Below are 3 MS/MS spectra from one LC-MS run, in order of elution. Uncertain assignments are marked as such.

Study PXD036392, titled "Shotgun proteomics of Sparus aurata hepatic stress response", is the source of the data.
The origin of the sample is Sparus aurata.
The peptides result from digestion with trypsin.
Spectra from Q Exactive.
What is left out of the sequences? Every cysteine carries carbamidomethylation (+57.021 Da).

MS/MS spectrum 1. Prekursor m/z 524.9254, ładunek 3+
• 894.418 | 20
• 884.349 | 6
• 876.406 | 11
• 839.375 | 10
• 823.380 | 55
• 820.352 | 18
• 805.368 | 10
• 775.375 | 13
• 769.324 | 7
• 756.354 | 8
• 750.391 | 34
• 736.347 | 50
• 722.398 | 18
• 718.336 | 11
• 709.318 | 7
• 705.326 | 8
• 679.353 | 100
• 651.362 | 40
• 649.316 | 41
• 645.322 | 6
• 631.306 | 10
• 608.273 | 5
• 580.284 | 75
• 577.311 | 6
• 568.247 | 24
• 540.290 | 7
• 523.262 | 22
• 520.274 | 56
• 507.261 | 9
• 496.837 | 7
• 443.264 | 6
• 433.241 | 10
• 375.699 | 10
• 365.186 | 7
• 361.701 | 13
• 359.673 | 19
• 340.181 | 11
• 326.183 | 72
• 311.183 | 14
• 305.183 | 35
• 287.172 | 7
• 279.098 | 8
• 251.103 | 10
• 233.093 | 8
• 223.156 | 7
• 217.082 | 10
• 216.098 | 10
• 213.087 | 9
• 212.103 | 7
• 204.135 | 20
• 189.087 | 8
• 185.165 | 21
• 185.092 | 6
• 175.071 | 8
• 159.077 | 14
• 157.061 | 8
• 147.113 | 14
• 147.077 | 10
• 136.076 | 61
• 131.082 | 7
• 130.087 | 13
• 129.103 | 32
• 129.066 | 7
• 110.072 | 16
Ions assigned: 147.113: y1, 204.135: y2, 305.183: y3, 433.241: y4, 520.274: y5, 649.316: y6, 736.347: y7, 823.380: y8, 894.418: y9, 311.183: b3, 523.262: b5, 580.284: b6, 679.353: b7, 340.181: b7 2+, 750.391: b8, 375.699: b8 2+, 129.103: y1-H2O, 130.087: y1-NH3, 287.172: y3-H2O, 631.306: y6-H2O, 718.336: y7-H2O, 359.673: y7-H2O 2+, 805.368: y8-H2O, 876.406: y9-H2O, 705.326: b15-NH3 2+, 651.362: a7, 722.398: a8, 131.082: int(AS-CO), 147.077: int(SS-CO), 157.061: int(SS-H2O), 159.077: int(AS), 175.071: int(SS), 185.092: int(PD-CO), 189.087: int(SE-CO), 213.087: int(PD), 216.098: int(SQ), 217.082: int(SE)
Leading candidate: GPRPDGVASSESQTGK
Chance of being right: 0.99
Monoisotopic mass: 1571.7540 Da | Matched intensity: 69% | From protein: G3BP stress granule assembly factor 2b (G3BP2, A0A671WR87) | Protein positions: 308-323 | Measured neutral mass: 1571.754 Da

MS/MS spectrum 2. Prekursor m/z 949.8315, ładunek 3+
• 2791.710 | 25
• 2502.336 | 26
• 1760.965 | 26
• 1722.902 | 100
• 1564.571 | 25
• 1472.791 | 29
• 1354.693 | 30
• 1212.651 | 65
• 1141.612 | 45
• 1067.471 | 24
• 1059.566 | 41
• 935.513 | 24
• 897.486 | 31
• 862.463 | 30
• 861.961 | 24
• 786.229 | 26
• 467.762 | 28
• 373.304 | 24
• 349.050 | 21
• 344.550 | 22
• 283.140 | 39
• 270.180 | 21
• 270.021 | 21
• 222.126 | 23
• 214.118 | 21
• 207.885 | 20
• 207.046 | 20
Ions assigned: 897.486: y8, 1141.612: y10, 1212.651: y11, 1722.902: y15, 861.961: y15 2+, 1059.566: y19 2+, 270.180: b3, 214.118: int(VGG), 283.140: int(PGQ), 862.463: y15 2+ isotope
Leading candidate: IVGGDEASPGQIPWQVALMSHSVALQR with an M+1 precursor
Chance of being right: 0.60
Measured neutral mass: 2846.473 Da (M+1 peak)

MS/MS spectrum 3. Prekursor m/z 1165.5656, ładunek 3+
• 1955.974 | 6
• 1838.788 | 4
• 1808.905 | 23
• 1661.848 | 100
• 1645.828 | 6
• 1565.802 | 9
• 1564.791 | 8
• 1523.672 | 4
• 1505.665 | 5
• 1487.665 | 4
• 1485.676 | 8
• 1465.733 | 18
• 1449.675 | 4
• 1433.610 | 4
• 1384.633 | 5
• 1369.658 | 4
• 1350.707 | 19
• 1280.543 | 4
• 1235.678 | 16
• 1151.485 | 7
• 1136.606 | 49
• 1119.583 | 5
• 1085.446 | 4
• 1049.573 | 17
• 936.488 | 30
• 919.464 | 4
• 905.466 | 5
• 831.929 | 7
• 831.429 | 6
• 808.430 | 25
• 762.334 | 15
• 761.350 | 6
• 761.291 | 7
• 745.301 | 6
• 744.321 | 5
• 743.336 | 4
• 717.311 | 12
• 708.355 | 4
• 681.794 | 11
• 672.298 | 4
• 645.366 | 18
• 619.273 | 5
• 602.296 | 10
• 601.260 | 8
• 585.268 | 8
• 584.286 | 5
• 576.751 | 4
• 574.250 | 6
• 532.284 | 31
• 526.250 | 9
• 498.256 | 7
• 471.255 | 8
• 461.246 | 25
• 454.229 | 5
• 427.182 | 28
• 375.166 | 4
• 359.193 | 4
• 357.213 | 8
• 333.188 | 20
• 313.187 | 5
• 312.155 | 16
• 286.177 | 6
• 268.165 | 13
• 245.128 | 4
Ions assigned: 333.188: y3, 461.246: y4, 532.284: y5, 645.366: y6, 808.430: y7, 936.488: y8, 1049.573: y9, 1136.606: y10, 1235.678: y11, 1350.707: y12, 1465.733: y13, 1564.791: y14, 1661.848: y15, 831.429: y15 2+, 1808.905: y16, 1955.974: y17, 286.177: b3, 357.213: b4, 471.255: b5, 602.296: b6, 762.334: b7, 919.464: y8-NH3, 1119.583: y10-NH3, 268.165: b3-H2O, 454.229: b5-NH3, 584.286: b6-H2O, 585.268: b6-NH3, 744.321: b7-H2O, 745.301: b7-NH3, 245.128: int(FP), 312.155: int(PVD), 313.187: int(LAQ), 427.182: int(PVDD), 526.250: int(PVDDV), 831.929: y15 2+ isotope, 1565.802: y14 isotope
Leading candidate: ATIANMCP[Oxidation]EYGATAAFFPVDDVSIQYLAQTGR with an M+1 precursor
Chance of being right: 0.90
Monoisotopic mass: 3492.6330 Da | Matched intensity: 79% | From protein: Cytoplasmic aconitate hydratase (ACO1, A0A671UBX0) | Protein positions: 314-345 | Measured neutral mass: 3493.675 Da (M+1 peak)